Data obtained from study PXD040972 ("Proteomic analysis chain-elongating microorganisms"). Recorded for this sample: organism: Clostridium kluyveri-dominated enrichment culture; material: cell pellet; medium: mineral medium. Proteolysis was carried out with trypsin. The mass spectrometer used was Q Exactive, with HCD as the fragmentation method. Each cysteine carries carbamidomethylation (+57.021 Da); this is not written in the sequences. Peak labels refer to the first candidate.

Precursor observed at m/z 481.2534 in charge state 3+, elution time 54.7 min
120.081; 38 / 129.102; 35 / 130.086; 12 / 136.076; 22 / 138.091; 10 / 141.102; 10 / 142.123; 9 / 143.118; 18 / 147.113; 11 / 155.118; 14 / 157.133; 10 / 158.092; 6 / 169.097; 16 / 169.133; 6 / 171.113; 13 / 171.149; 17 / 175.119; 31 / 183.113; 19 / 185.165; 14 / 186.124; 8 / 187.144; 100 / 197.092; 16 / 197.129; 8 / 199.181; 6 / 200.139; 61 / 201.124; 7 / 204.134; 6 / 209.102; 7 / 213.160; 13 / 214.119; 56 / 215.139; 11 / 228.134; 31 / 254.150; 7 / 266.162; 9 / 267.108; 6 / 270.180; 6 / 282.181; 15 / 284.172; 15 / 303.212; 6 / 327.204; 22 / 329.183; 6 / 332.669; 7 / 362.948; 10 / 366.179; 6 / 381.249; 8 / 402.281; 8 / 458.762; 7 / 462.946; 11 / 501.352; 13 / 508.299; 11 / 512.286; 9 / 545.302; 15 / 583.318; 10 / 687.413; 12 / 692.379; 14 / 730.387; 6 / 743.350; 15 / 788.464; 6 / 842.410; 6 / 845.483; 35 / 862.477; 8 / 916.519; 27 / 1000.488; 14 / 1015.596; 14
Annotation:
187.144	a2
129.102	y1-H2O
284.172	y2
743.350	y6
1000.488	y9
130.086	y1-NH3
215.139	b2
147.113	y1
583.318	y5
266.162	y2-H2O
512.286	y4
197.129	b2-H2O
329.183	b3
366.179	int(VEH)
842.410	y7
Rank 1: TINLGTVCAVEHK
Probability correct: 0.99
Formula: C61H104N18O20S; Theoretical neutral mass: 1440.7395 Da; Precursor mass error: -0.8 ppm; Bond coverage: 9 of 12; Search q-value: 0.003; Observed mass: 1440.738 Da; Order not fixed by the main ion series: T1-I2, G5-T6, V10-E11